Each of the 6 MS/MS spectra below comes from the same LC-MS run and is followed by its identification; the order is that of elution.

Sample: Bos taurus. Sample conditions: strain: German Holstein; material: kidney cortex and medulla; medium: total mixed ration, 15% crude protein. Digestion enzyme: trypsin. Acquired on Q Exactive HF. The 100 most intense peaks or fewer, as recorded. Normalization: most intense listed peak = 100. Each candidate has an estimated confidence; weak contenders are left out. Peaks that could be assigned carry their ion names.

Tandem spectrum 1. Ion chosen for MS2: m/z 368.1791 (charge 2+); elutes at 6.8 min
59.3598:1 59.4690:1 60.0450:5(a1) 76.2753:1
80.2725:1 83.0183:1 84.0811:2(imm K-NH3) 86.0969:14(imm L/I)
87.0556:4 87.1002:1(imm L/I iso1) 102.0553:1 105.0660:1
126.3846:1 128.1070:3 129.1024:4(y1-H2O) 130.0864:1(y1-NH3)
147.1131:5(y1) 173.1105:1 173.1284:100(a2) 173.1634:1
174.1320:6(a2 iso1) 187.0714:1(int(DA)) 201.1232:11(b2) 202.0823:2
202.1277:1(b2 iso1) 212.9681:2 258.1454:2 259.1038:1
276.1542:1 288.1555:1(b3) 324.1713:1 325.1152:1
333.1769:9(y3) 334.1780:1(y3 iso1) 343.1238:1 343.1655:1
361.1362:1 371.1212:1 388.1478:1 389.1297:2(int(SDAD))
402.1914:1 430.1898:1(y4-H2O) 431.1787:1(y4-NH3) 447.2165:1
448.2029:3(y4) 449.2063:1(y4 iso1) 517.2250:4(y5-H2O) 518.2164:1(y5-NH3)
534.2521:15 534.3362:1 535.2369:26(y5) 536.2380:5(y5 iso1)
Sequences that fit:
* SLSDADK (confidence 99%)
Modified residues: none
Chemical formula: C29H50N8O14
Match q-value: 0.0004

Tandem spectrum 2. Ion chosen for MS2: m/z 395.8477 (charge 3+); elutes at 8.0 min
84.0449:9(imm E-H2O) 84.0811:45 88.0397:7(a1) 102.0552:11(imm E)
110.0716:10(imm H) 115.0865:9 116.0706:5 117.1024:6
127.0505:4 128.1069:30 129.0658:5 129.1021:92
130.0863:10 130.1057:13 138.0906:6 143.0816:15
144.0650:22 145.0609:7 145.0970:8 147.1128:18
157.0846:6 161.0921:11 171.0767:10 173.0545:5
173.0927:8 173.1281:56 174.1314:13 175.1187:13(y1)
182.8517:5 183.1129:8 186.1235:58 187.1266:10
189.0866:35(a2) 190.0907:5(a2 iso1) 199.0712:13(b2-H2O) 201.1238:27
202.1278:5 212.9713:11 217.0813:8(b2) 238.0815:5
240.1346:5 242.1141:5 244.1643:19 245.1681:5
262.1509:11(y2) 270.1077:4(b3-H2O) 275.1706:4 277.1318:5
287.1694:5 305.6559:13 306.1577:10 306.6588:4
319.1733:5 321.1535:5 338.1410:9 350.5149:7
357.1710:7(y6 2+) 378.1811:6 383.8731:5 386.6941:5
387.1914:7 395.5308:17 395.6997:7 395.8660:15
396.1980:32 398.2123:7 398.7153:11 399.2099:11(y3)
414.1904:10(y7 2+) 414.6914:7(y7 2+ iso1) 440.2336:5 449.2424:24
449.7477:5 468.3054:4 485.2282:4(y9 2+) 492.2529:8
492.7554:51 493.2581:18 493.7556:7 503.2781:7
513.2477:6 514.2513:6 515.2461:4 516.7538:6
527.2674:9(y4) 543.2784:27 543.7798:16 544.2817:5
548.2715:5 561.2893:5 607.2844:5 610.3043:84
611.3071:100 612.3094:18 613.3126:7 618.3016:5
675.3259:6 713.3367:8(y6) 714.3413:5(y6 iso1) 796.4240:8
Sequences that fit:
* DTAANGEQHSR (confidence 90%)
Modified residues: none
Chemical formula: C45H72N18O20
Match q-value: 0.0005

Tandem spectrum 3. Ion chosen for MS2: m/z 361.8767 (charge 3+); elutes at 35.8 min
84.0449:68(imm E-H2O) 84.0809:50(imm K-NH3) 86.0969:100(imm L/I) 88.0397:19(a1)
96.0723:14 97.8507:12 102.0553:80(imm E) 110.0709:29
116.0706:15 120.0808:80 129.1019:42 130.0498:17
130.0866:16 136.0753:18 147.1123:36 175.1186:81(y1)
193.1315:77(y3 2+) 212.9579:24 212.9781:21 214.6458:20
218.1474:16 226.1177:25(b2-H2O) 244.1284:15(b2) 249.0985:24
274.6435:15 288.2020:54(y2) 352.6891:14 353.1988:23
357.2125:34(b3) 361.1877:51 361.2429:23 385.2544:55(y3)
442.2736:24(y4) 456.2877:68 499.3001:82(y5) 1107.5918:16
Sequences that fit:
* DKIVEGGPLR (confidence 99%)
Modified residues: none
Chemical formula: C47H82N14O15
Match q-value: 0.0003

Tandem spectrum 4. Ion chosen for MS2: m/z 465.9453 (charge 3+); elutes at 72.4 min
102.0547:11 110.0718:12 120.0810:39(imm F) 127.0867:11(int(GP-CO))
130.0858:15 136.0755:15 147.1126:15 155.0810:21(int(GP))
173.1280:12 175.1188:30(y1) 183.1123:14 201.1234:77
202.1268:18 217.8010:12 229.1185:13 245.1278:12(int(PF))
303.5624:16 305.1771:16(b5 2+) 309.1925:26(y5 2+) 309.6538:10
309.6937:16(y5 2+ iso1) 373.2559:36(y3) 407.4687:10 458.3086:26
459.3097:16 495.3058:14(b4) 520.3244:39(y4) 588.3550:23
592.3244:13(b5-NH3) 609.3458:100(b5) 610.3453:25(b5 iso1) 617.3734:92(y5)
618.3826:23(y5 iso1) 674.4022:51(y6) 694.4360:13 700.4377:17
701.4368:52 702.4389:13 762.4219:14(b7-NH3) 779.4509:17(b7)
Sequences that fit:
* QRPLNLGPFVVR (confidence 99%)
Modified residues: none
Chemical formula: C64H106N20O15
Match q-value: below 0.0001

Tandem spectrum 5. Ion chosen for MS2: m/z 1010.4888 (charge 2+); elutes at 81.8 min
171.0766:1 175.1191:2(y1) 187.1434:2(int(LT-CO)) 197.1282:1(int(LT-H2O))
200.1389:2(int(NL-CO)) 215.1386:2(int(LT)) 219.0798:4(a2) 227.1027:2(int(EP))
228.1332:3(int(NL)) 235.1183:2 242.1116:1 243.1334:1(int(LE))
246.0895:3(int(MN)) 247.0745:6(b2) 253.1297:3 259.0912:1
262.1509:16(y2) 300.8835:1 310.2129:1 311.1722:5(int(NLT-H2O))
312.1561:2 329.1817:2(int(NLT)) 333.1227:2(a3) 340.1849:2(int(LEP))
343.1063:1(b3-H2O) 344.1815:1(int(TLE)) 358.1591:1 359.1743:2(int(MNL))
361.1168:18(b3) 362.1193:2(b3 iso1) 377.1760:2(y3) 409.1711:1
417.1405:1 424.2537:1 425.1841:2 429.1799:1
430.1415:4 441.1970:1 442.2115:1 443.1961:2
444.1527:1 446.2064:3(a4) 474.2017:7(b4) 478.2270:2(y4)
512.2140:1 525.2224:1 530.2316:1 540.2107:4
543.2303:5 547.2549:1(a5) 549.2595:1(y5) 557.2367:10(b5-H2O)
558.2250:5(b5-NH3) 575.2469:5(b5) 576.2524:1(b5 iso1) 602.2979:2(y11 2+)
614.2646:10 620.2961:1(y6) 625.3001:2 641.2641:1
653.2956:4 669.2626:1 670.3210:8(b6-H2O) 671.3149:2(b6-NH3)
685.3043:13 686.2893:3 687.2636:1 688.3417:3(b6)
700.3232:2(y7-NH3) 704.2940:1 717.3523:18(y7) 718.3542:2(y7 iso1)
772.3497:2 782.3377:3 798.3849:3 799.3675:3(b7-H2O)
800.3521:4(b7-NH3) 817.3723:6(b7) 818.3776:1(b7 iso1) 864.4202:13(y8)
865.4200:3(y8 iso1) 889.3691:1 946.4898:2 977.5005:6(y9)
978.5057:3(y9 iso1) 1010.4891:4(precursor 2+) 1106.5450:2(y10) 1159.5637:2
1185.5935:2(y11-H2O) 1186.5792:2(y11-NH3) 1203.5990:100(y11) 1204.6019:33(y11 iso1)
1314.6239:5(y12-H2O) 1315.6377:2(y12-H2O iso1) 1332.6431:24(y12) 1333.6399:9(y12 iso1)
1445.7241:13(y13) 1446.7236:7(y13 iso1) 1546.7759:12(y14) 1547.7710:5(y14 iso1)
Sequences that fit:
* DMNLTLEPEIFPAATDSR (confidence 99%)
Modified residues: none
Chemical formula: C87H138N22O31S
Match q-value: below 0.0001

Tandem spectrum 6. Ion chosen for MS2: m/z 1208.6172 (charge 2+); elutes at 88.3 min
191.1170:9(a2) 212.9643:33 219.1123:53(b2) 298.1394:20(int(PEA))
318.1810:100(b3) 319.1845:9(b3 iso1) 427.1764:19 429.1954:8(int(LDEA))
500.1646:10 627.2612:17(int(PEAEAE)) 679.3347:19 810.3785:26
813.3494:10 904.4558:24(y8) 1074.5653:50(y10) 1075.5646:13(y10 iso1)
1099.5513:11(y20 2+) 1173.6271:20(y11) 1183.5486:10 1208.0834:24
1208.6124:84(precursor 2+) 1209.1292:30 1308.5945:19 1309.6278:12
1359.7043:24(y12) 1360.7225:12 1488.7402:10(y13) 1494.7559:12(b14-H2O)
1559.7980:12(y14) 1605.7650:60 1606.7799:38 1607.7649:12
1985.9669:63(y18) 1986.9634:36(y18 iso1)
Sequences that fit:
* AFVIPEAEAEWVGLTLDEAVEK (confidence 90%)
Modified residues: none
Chemical formula: C111H170N24O36
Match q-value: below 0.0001